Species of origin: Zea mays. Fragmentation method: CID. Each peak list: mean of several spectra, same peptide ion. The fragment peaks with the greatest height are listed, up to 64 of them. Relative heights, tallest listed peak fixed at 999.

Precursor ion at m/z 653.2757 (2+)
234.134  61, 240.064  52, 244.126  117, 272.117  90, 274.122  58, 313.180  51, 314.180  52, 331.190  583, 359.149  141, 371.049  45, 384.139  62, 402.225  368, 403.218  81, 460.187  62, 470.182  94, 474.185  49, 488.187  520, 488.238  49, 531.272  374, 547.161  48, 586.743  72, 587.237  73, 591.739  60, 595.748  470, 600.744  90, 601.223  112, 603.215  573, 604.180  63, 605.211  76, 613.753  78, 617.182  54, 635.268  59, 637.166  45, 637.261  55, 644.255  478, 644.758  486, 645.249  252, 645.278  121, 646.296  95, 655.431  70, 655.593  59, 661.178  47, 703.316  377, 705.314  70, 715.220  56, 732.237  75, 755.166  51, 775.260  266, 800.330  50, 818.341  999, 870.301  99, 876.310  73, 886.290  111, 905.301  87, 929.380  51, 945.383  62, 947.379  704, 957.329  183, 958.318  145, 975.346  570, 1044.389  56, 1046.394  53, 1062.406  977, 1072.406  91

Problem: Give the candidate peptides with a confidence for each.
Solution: {"DKDEN(+0.98)GDEAPSK": "99%"}

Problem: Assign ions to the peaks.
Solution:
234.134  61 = y2, 240.064  52 = ?, 244.126  117 = b2, 272.117  90 = ?, 274.122  58 = ?, 313.180  51 = y3-H2O, 314.180  52 = ?, 331.190  583 = y3, 359.149  141 = b3, 371.049  45 = ?, 384.139  62 = ?, 402.225  368 = y4, 403.218  81 = ?, 460.187  62 = ?, 470.182  94 = b4-H2O, 474.185  49 = y9 2+, 488.187  520 = b4, 488.238  49 = ?, 531.272  374 = y5, 547.161  48 = ?, 586.743  72 = y11-H2O 2+, 587.237  73 = y11-NH3 2+, 591.739  60 = ?, 595.748  470 = y11 2+, 600.744  90 = ?, 601.223  112 = ?, 603.215  573 = b5, 604.180  63 = ?, 605.211  76 = ?, 613.753  78 = ?, 617.182  54 = ?, 635.268  59 = ?, 637.166  45 = ?, 637.261  55 = ?, 644.255  478 = precursor-H2O 2+, 644.758  486 = precursor-NH3 2+, 645.249  252 = precursor-NH3 2+ isotope, 645.278  121 = ?, 646.296  95 = y6, 655.431  70 = ?, 655.593  59 = ?, 661.178  47 = ?, 703.316  377 = y7, 705.314  70 = ?, 715.220  56 = ?, 732.237  75 = ?, 755.166  51 = ?, 775.260  266 = b7, 800.330  50 = y8-H2O, 818.341  999 = y8, 870.301  99 = ?, 876.310  73 = ?, 886.290  111 = b8-H2O, 905.301  87 = ?, 929.380  51 = y9-H2O, 945.383  62 = ?, 947.379  704 = y9, 957.329  183 = b9-H2O, 958.318  145 = b9-NH3, 975.346  570 = b9, 1044.389  56 = y10-H2O, 1046.394  53 = ?, 1062.406  977 = y10, 1072.406  91 = b10

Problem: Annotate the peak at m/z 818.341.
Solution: It is y8 at m/z 818.341: the last 8 residues (NGDEAPSK), charge 1+.